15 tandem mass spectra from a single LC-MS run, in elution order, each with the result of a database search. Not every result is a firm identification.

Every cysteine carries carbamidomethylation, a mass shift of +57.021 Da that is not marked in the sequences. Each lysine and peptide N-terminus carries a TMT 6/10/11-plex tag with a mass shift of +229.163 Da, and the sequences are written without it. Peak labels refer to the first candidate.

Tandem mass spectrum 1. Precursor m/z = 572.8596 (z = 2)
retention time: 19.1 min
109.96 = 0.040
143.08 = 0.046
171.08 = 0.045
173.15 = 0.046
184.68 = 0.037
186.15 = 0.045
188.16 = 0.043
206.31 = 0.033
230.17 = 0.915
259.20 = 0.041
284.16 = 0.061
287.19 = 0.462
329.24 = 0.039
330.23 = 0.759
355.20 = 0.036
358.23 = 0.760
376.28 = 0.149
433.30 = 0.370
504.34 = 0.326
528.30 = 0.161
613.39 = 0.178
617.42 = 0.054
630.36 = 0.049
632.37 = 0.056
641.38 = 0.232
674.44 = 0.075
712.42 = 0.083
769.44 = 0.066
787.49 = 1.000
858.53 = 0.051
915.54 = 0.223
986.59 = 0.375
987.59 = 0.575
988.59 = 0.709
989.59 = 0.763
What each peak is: 376.28 (y1 +K), 433.30 (y2 +G), 504.34 (y3 +A), 617.42 (y4 +L), 528.30 (b3 +SPN), 641.38 (b4 +L), 712.42 (b5 +A), 769.44 (b6 +G), 613.39 (a4), 230.17 (whole tag)
Match: SPNLAGK - 50%

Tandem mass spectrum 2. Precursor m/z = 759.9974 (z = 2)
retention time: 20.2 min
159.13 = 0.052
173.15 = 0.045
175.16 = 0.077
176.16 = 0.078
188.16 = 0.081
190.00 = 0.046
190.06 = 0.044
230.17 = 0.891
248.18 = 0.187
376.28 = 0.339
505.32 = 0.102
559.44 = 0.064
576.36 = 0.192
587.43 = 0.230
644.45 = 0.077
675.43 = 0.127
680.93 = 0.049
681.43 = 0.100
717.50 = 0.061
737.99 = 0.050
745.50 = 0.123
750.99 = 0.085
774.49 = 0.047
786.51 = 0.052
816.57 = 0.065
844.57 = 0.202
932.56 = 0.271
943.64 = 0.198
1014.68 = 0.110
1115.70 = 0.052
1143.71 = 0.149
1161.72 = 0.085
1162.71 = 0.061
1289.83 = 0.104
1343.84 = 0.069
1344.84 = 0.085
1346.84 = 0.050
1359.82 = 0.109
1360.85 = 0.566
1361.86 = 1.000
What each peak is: 376.28 (y1 +K), 505.32 (y2 +E), 576.36 (y3 +A), 675.43 (y4 +V), 774.49 (y5 +V), 932.56 (y7 +GT), 587.43 (b1 +K), 644.45 (b2 +G), 745.50 (b3 +T), 844.57 (b4 +V), 943.64 (b5 +V), 1014.68 (b6 +A), 1143.71 (b7 +E), 559.44 (a1), 717.50 (a3), 816.57 (a4), 750.99 (parent-H2O²⁺), 230.17 (whole tag)
Match: KGTVVAEK - 99%
Precursor error: +3.5 ppm
Matched intensity: 52%
Organism: Homo sapiens

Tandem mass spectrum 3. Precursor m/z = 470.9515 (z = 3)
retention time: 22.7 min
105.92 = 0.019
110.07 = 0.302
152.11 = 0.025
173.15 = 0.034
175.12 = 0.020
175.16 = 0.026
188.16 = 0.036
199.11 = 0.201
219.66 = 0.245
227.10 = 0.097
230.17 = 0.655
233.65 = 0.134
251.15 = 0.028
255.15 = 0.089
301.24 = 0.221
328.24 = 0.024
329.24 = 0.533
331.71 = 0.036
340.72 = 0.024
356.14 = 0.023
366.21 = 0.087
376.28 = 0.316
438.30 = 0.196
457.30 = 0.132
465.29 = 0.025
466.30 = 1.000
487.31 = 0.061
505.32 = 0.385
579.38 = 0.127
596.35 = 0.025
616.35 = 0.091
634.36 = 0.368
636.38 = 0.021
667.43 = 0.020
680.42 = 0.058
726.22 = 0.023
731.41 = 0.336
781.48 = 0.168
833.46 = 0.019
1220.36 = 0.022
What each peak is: 376.28 (y1 +K), 505.32 (y2 +E), 634.36 (y3 +E), 731.41 (y4 +P), 366.21 (y4²⁺), 329.24 (b1 +V), 466.30 (b2 +H), 233.65 (b2²⁺), 579.38 (b3 +L), 680.42 (b4 +T), 340.72 (b4²⁺), 487.31 (y2-H2O), 616.35 (y3-H2O), 331.71 (b4-H2O²⁺), 301.24 (a1), 438.30 (a2), 199.11 (TP internal), 227.10 (PE internal), 251.15 (HL internal), 356.14 (PEE internal), 110.07 (Imm-H), 230.17 (whole tag)
Match: VHLTPEEK - 99%
Precursor error: +3.0 ppm
Matched intensity: 84%

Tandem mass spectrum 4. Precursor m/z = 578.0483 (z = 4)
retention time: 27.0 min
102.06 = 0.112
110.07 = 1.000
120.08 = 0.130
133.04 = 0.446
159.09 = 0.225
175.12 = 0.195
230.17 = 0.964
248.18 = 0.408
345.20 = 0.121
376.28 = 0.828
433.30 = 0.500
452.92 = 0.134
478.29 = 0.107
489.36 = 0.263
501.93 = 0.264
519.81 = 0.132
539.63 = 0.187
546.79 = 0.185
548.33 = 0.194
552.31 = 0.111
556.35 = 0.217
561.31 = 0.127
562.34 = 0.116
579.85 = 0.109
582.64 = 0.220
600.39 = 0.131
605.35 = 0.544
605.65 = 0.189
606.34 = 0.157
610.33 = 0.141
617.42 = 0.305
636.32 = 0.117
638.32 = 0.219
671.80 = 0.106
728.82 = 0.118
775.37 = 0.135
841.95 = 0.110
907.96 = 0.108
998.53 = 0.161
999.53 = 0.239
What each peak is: 376.28 (y1 +K), 489.36 (y2 +L), 617.42 (y3 +Q), 478.29 (b2 +TF), 638.32 (b3 +C), 775.37 (b4 +H), 671.80 (b8²⁺), 728.82 (b9²⁺ +N), 600.39 (y3-NH3), 610.33 (a3), 102.06 (Imm-E), 110.07 (Imm-H), 120.08 (Imm-F), 133.04 (Imm-C(cam)), 159.09 (Imm-W), 230.17 (whole tag)
Match: TFCHWEHDNHVQLK - 99%
Precursor error: +2.8 ppm
Matched intensity: 52%
Organism: Homo sapiens

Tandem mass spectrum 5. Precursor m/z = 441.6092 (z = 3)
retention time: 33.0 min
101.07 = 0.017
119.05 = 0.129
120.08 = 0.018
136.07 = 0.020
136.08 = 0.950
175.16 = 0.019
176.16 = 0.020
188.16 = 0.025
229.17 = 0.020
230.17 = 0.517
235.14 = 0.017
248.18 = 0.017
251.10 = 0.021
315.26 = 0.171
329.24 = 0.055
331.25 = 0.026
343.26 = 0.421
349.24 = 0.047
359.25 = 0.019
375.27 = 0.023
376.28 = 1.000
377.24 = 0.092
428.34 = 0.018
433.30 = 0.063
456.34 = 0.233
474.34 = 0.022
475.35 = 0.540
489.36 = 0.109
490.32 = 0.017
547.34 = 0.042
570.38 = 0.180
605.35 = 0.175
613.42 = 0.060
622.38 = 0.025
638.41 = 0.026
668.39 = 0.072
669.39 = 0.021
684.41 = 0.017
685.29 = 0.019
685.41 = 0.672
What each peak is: 376.28 (y1 +K), 475.35 (y2 +V), 638.41 (y3 +Y), 343.26 (b1 +L), 456.34 (b2 +I), 570.38 (b3 +N), 685.41 (b4 +D), 359.25 (y1-NH3), 315.26 (a1), 428.34 (a2), 136.08 (Imm-Y), 230.17 (whole tag)
Match: LINDYVK - 98%
Precursor error: +3.5 ppm
Matched intensity: 80%
Organism: Homo sapiens

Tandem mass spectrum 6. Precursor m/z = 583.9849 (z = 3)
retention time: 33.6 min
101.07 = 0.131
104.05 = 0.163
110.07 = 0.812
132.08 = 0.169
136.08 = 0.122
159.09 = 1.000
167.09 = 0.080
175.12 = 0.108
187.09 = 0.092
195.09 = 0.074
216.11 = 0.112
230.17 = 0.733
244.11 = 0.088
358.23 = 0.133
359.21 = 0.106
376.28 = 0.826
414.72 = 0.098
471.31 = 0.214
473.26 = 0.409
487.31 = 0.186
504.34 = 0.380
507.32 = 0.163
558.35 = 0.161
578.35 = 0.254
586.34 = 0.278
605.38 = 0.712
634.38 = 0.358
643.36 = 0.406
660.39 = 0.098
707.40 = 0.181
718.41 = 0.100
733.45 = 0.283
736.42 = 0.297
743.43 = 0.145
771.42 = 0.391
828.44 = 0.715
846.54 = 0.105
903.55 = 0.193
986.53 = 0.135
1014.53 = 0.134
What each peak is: 376.28 (y1 +K), 504.34 (y2 +Q), 605.38 (y3 +T), 736.42 (y4 +M), 359.21 (b1 +E), 473.26 (b2 +N), 586.34 (b3 +L), 643.36 (b4 +G), 771.42 (b5 +Q), 828.44 (b6 +G), 1014.53 (b7 +W), 487.31 (y2-NH3), 718.41 (y4-H2O), 558.35 (a3), 743.43 (a5), 986.53 (a7), 216.11 (GW-CO internal), 244.11 (GW internal), 101.07 (Imm-Q), 104.05 (Imm-M), 159.09 (Imm-W), 230.17 (whole tag)
Match: ENLGQGWMTQK - 99%
Precursor error: +2.5 ppm
Matched intensity: 68%
Organism: Homo sapiens
Probably co-isolated: QLYVLGHEAMK/3 at m/z 583.01, with 471.31 (b2), 507.32 (y2), 578.35 (y3), 634.38 (b3), 707.40 (y4), 733.45 (b4), 846.54 (b5), 903.55 (b6)

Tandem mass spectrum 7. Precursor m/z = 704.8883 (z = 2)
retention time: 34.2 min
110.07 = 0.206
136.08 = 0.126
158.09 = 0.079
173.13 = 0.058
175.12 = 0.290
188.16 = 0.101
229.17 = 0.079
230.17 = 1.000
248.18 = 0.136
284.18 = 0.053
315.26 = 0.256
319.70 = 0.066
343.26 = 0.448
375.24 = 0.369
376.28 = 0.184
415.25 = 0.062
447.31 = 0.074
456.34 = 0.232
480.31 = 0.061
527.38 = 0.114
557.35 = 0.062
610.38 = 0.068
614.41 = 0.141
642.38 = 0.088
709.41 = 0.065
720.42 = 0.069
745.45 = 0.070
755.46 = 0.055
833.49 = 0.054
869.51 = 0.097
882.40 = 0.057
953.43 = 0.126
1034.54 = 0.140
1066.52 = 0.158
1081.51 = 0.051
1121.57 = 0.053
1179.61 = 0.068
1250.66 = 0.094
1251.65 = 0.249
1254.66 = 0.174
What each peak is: 175.12 (y1 +R), 375.24 (y3 +SL), 882.40 (y8), 953.43 (y9 +A), 1066.52 (y10 +I), 343.26 (b1 +L), 456.34 (b2 +I), 527.38 (b3 +A), 614.41 (b4 +S), 745.45 (b5 +M), 1034.54 (b8 +SSD), 1121.57 (b9 +S), 158.09 (y1-NH3), 315.26 (a1), 230.17 (whole tag)
Match: LIASMSSDSLR - 99%
Precursor error: +1.8 ppm
Matched intensity: 60%
Organism: Homo sapiens

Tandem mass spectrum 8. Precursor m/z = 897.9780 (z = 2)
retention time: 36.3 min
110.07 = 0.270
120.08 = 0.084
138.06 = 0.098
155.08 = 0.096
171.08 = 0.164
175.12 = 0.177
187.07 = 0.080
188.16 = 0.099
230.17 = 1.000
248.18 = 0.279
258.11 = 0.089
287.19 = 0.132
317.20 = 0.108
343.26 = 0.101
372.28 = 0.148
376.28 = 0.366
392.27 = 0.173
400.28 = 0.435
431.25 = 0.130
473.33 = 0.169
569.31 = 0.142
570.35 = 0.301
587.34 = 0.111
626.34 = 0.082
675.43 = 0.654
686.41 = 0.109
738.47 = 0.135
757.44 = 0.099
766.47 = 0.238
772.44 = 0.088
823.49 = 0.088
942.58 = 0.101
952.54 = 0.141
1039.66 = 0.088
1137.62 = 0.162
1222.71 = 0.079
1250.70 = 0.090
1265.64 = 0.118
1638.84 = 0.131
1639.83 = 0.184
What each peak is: 175.12 (y1 +R), 1265.64 (y11), 317.20 (b1 +S), 431.25 (b2 +N), 686.41 (b5 +VGV), 757.44 (b6 +A), 120.08 (Imm-F), 230.17 (whole tag)
Match: SNVGVALTFNCVER - 90%
Precursor error: +6.5 ppm
Matched intensity: 25%
Organism: Homo sapiens

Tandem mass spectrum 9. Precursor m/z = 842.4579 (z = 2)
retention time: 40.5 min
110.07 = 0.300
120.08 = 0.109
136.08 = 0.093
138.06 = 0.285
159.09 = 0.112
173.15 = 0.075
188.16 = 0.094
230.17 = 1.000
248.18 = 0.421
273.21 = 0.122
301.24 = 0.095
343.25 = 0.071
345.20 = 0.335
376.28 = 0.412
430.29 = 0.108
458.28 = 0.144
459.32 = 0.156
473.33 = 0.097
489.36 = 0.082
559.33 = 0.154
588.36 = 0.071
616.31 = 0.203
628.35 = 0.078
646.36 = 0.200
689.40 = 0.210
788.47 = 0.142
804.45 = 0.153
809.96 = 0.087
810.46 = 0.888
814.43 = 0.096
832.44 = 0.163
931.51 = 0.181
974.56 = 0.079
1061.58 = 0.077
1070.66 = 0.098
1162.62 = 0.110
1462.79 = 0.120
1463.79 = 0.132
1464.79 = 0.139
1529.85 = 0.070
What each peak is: 376.28 (y1 +K), 345.20 (b1 +D), 458.28 (b2 +L), 559.33 (b3 +T), 646.36 (b4 +S), 832.44 (b5 +W), 931.51 (b6 +V), 459.32 (y2-CH4SO), 588.36 (y3-CH4SO), 689.40 (y4-CH4SO), 788.47 (y5-CH4SO), 1061.58 (y7-CH4SO), 628.35 (b4-H2O), 814.43 (b5-H2O), 430.29 (a2), 804.45 (a5), 810.46 (parent-CH4SO²⁺), 159.09 (Imm-W), 230.17 (whole tag)
Match: DLTSWVTEM[Oxidation]K - 99%
Precursor error: +3.4 ppm
Matched intensity: 62%
Organism: Homo sapiens

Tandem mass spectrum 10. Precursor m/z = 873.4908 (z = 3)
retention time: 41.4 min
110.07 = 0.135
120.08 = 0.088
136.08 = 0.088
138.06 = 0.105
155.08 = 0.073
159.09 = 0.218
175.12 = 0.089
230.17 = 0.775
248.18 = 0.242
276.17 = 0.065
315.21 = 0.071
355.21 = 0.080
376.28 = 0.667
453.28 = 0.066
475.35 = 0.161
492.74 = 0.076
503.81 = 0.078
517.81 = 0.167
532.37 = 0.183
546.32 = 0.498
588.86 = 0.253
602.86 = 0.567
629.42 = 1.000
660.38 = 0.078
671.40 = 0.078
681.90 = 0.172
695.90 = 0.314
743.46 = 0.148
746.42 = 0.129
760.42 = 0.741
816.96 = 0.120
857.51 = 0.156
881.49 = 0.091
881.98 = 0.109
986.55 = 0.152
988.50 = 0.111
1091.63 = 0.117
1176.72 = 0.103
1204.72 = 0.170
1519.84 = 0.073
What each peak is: 376.28 (y1 +K), 475.35 (y2 +V), 532.37 (y3 +G), 629.42 (y4 +P), 315.21 (y4²⁺), 743.46 (y5 +N), 857.51 (y6 +N), 986.55 (y7 +E), 453.28 (b4²⁺), 517.81 (b5²⁺ +E), 1091.63 (b6 +G), 546.32 (b6²⁺), 1204.72 (b7 +L), 602.86 (b7²⁺), 695.90 (b8²⁺ +W), 1519.84 (b9 +E), 760.42 (b9²⁺), 816.96 (b10²⁺ +I), 881.49 (b11²⁺ +E), 1176.72 (a7), 155.08 (PG internal), 120.08 (Imm-F), 159.09 (Imm-W), 230.17 (whole tag), 881.98 (b11²⁺ isotope)
Match: KGFNEGLWEIENNPGVK - 99%
Precursor error: +1.3 ppm
Matched intensity: 79%
Organism: Homo sapiens

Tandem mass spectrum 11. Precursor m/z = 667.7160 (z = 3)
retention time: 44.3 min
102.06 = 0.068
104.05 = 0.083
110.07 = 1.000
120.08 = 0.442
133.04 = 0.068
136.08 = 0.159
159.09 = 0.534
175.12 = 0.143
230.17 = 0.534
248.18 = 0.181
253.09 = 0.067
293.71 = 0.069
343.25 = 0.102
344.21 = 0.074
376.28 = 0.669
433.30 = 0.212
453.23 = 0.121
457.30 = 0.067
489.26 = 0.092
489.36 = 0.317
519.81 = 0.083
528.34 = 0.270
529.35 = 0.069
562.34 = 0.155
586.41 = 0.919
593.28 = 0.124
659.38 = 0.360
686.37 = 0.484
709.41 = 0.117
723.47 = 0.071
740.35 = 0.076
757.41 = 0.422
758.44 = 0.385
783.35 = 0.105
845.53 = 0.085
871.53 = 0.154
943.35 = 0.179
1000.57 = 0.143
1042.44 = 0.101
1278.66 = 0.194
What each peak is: 376.28 (y1 +K), 489.36 (y2 +L), 586.41 (y3 +P), 293.71 (y3²⁺), 723.47 (y4 +H), 343.25 (b1 +L), 528.34 (b3 +GQ), 659.38 (b4 +M), 758.44 (b5 +V), 871.53 (b6 +L), 1000.57 (b7 +E), 1278.66 (b9 +YD), 253.09 (DH internal), 102.06 (Imm-E), 104.05 (Imm-M), 110.07 (Imm-H), 136.08 (Imm-Y), 230.17 (whole tag)
Match: LGQMVLEYDHPLK - 99%
Precursor error: +4.5 ppm
Matched intensity: 59%
Organism: Homo sapiens

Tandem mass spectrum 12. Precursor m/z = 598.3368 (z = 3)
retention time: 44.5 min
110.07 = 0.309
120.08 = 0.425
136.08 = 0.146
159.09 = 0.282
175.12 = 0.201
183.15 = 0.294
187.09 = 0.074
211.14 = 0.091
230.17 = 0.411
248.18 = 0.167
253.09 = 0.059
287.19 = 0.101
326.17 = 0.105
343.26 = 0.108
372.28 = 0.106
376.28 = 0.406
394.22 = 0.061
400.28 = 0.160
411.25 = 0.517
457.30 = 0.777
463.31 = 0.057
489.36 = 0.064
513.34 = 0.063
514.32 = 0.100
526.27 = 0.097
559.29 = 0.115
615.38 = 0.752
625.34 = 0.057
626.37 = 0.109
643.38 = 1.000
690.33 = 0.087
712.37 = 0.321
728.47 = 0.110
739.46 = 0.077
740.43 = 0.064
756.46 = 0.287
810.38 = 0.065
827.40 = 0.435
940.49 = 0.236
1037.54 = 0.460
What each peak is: 175.12 (y1 +R), 411.25 (y3 +HV), 526.27 (y4 +D), 625.34 (y5 +V), 712.37 (y6 +S), 827.40 (y7 +D), 940.49 (y8 +L), 1037.54 (y9 +P), 287.19 (b1 +G), 400.28 (b2 +I), 457.30 (b3 +G), 643.38 (b4 +W), 756.46 (b5 +I), 394.22 (y3-NH3), 810.38 (y7-NH3), 372.28 (a2), 615.38 (a4), 728.47 (a5), 183.15 (IP-CO internal), 211.14 (IP internal), 253.09 (DH internal), 326.17 (PLD internal), 110.07 (Imm-H), 159.09 (Imm-W), 230.17 (whole tag)
Match: GIGWIPLDSVDHVR - 99%
Precursor error: +2.8 ppm
Matched intensity: 78%
Organism: Homo sapiens

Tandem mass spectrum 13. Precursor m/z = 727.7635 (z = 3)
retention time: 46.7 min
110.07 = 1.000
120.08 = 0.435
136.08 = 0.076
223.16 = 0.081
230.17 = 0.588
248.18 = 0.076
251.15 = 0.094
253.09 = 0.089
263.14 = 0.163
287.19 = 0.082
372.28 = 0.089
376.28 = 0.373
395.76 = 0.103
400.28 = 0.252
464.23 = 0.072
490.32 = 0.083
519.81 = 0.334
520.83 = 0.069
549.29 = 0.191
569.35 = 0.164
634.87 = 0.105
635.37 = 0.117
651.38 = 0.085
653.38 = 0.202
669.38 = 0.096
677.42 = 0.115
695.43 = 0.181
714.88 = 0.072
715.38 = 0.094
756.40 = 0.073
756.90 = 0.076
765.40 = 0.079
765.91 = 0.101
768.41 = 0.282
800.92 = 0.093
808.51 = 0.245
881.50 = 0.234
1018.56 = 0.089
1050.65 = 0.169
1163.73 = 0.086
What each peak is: 376.28 (y1 +K), 490.32 (y2 +N), 653.38 (y3 +Y), 768.41 (y4 +D), 881.50 (y5 +L), 1018.56 (y6 +H), 287.19 (b1 +G), 400.28 (b2 +L), 695.43 (b5 +PPT), 808.51 (b6 +L), 1050.65 (b8 +LE), 1163.73 (b9 +L), 635.37 (y3-H2O), 677.42 (b5-H2O), 372.28 (a2), 223.16 (LH-CO internal), 251.15 (LH internal), 651.38 (PPTLLE internal), 110.07 (Imm-H), 136.08 (Imm-Y), 230.17 (whole tag)
Match: GLPPTLLELHLDYNK - 99%
Precursor error: +3.5 ppm
Matched intensity: 65%
Organism: Homo sapiens

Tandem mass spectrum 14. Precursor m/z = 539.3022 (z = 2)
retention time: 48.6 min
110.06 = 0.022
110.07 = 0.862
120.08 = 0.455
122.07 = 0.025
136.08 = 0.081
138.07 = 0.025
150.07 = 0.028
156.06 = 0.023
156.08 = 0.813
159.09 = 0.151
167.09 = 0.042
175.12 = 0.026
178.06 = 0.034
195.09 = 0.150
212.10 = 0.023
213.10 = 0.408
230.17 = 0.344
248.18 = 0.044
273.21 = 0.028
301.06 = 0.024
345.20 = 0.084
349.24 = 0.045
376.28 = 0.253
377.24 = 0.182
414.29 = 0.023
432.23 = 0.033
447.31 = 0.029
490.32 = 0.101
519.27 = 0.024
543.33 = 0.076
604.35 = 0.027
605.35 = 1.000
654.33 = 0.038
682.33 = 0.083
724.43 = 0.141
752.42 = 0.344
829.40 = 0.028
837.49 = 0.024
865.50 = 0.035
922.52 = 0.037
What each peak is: no assignments
Match: unidentified

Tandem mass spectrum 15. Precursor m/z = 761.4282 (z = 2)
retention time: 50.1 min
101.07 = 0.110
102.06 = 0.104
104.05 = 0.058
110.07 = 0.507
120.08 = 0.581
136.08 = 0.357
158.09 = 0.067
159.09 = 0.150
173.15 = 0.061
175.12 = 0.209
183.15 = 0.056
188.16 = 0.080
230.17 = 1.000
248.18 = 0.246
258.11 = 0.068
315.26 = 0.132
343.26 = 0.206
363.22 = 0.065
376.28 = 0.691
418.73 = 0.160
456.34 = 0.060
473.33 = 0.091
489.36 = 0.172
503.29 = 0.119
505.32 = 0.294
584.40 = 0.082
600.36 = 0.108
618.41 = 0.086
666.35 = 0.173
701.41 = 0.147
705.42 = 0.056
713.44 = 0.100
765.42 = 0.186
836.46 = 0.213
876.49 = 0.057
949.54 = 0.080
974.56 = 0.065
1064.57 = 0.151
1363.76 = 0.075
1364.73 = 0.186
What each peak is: 175.12 (y1 +R), 343.26 (b1 +L), 600.36 (b3 +QE), 713.44 (b4 +I), 158.09 (y1-NH3), 315.26 (a1), 101.07 (Imm-Q), 102.06 (Imm-E), 136.08 (Imm-Y), 230.17 (whole tag)
Match: LQEIYQELTR - 99%
Precursor error: +1.1 ppm
Matched intensity: 32%

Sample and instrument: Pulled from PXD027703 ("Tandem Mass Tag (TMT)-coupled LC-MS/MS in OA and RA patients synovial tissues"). The specimen is from Homo sapiens. Quantitative proteomics comparing synovial tissue from rheumatoid arthritis and osteoarthritis patients undergoing joint replacement. Patient samples were pooled into three groups per disease, TMT-labelled, combined into one multiplex and fractionated by high pH reversed phase; each run is one fraction of the mixed sample. Experimental condition: run type: fraction series; material: synovial tissue; mixed groups: rheumatoid arthritis pools and osteoarthritis pools; extract: high pH reversed-phase peptide fraction. The proteins were cleaved with trypsin. Acquisition details: instrument Q Exactive, fragmentation HCD.